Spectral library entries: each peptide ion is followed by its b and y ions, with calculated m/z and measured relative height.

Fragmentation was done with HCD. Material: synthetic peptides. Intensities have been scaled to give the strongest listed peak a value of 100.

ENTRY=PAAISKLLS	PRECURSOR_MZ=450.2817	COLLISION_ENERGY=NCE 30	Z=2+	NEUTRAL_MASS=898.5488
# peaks
106.050|15 y1
169.097|100 b2
219.134|26 y2
240.134|61 b3
332.218|35 y3
341.218|17 b7 2+
353.218|19 b4
397.760|34 b8 2+
440.250|9 b5
460.313|8 y4
547.345|35 y5
568.345|19 b6
660.429|25 y6
681.429|27 b7
731.466|64 y7
794.513|5 b8
802.503|38 y8
//

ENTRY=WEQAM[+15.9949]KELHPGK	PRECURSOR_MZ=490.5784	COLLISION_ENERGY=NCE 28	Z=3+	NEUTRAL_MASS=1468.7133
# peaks
147.113|9 y1
204.134|10 y2
219.627|3 y4 2+
276.169|9 y5 2+
301.187|100 y3
316.129|18 b2
404.737|4 y7 2+
438.246|15 y4
444.188|3 b3
460.203|3 b7 2+
478.255|6 y8 2+
513.774|18 y9 2+
515.225|3 b4
551.330|10 y5
577.803|37 y10 2+
585.274|7 b9 2+
642.324|75 y11 2+
680.373|13 y6
808.468|7 y7
1032.482|3 b8
//

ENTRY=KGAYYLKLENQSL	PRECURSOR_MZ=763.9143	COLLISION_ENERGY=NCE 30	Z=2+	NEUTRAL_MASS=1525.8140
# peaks
132.102|14 y1
186.124|20 b2
219.134|27 y2
257.161|25 b3
347.193|13 y3
420.224|48 b4
461.235|14 y4
533.800|19 b9 2+
583.287|44 b5
590.278|7 y5
590.822|21 b10 2+
654.851|52 b11 2+
696.372|100 b6
698.367|42 b12 2+
703.362|11 y6
824.466|33 b7
831.457|37 y7
937.551|26 b8
944.541|29 y8
1066.593|40 b9
1107.604|29 y9
1180.636|20 b10
1270.668|9 y10
1308.695|15 b11
1398.726|11 y12
//

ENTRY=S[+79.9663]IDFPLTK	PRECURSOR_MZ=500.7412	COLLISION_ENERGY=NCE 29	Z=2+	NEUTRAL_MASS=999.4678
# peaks
147.113|14 y1
248.160|13 y2
361.245|4 y3
396.117|2 b3
458.297|45 y4
605.366|39 y5
720.393|100 y6
833.477|8 y7
//

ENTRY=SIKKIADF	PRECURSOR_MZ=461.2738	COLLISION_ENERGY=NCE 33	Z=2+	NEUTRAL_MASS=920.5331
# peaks
166.086|47 y1
201.123|21 b2
281.113|29 y2
321.221|1 b6 2+
329.218|4 b3
352.150|2 y3
361.216|11 y6 2+
378.734|18 b7 2+
417.758|11 y7 2+
457.313|9 b4
465.234|5 y4
570.397|13 b5
593.329|28 y5
641.434|14 b6
721.424|100 y6
756.461|9 b7
834.508|1 y7
//

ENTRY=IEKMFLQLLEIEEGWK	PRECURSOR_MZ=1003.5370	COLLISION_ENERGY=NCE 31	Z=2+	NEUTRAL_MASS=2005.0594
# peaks
147.113|7 y1
243.134|7 b2
333.192|6 y2
371.229|7 b3
390.214|14 y3
502.269|20 b4
519.256|13 y4
648.299|14 y5
649.338|9 b5
744.413|5 b12 2+
761.383|13 y6
762.422|9 b6
882.474|17 y14 2+
890.425|17 y7
946.995|2 y15 2+
1003.509|100 y8
1116.594|24 y9
1244.652|18 y10
1245.691|5 b10
1357.736|20 y11
1504.805|22 y12
1635.845|14 y13
1763.940|2 y14
//

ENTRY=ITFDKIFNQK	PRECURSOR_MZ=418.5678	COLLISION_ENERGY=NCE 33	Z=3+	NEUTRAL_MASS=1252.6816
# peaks
147.113|32 y1
215.139|25 b2
275.171|23 y2
389.214|59 y3
446.748|27 y7 2+
520.282|30 y8 2+
536.283|100 y4
570.806|25 y9 2+
605.329|18 b5
649.367|66 y5
777.462|30 y6
892.489|48 y7
1039.557|2 y8
//

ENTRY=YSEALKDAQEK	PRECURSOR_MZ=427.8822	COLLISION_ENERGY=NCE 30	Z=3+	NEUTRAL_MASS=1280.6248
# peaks
147.113|66 y1
251.103|13 b2
276.155|14 y2
416.232|17 y7 2+
451.751|29 y8 2+
475.251|17 y4
516.272|26 y9 2+
559.788|100 y10 2+
590.278|40 y5
718.373|33 y6
831.457|18 y7
902.494|15 y8
//

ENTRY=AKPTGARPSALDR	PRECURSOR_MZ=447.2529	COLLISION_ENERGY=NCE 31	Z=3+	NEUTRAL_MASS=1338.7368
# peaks
175.119|11 y1
200.139|5 b2
471.759|9 y9 2+
522.283|19 y10 2+
570.810|100 y11 2+
658.352|4 y6
//

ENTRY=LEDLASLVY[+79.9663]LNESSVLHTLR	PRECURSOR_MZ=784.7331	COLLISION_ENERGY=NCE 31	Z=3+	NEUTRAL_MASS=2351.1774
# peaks
175.119|15 y1
243.134|48 b2
288.203|11 y2
358.161|100 b3
389.251|30 y3
471.245|13 b4
526.310|36 y4
542.282|5 b5
578.309|6 y10 2+
634.852|13 y11 2+
639.394|39 y5
738.462|15 y6
756.366|56 y12 2+
805.901|76 y13 2+
825.494|20 y7
862.443|40 y14 2+
905.959|72 y15 2+
912.526|43 y8
941.477|53 y16 2+
998.019|11 y17 2+
1041.569|25 y9
1055.533|27 y18 2+
1155.612|60 y10
1268.696|41 y11
1511.725|27 y12
1610.794|5 y13
//

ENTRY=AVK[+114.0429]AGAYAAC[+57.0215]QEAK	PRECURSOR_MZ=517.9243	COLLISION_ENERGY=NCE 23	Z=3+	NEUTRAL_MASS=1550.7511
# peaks
147.113|6 y1
171.113|10 b2
218.150|6 y2
306.677|2 b6 2+
318.145|10 y5 2+
347.193|4 y3
353.663|22 y6 2+
388.208|13 b7 2+
389.182|22 y7 2+
413.251|5 b3
423.727|24 b8 2+
459.246|7 b9 2+
470.713|18 y8 2+
475.251|13 y4
484.288|3 b4
506.232|1 y9 2+
541.309|3 b5
570.261|4 y11 2+
603.290|1 b11 2+
612.346|37 b6
635.282|63 y5
667.812|3 b12 2+
691.330|51 y12 2+
703.330|2 b13 2+
706.319|100 y6
740.864|2 y13 2+
775.410|42 b7
777.356|53 y7
846.447|22 b8
917.484|6 b9
940.419|7 y8
1068.478|2 y10
//

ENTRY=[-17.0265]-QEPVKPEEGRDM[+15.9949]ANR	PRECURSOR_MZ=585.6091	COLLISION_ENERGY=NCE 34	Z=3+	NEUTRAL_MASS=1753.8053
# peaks
175.119|4 y1
241.082|3 b2
338.135|15 b3
360.199|2 y3
418.196|9 y7 2+
437.203|2 b4
482.717|5 y8 2+
507.234|3 y4
547.238|3 y9 2+
595.765|100 y10 2+
622.261|1 y5
624.796|2 b11 2+
659.812|22 y11 2+
709.346|8 y12 2+
757.873|5 y13 2+
//

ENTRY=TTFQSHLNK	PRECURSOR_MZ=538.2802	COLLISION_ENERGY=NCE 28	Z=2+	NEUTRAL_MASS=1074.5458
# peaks
147.113|57 y1
203.103|38 b2
261.156|19 y2
374.240|13 y3
437.233|60 y7 2+
487.756|30 y8 2+
511.299|15 y4
598.331|43 y5
726.389|40 y6
815.405|9 b7
873.458|100 y7
929.448|13 b8
//

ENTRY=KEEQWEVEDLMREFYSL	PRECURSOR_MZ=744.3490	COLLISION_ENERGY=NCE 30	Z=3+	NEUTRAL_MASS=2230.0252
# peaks
132.102|69 y1
219.134|100 y2
351.166|5 b5 2+
382.197|11 y3
387.187|4 b3
415.688|9 b6 2+
515.246|6 b4
787.369|10 b12 2+
814.409|10 y6
830.368|27 b6
851.891|46 b13 2+
925.425|70 b14 2+
929.436|19 b7
945.450|14 y7
1006.957|66 b15 2+
1050.473|41 b16 2+
1058.534|10 y8
1173.506|17 b9
1302.604|4 y10
//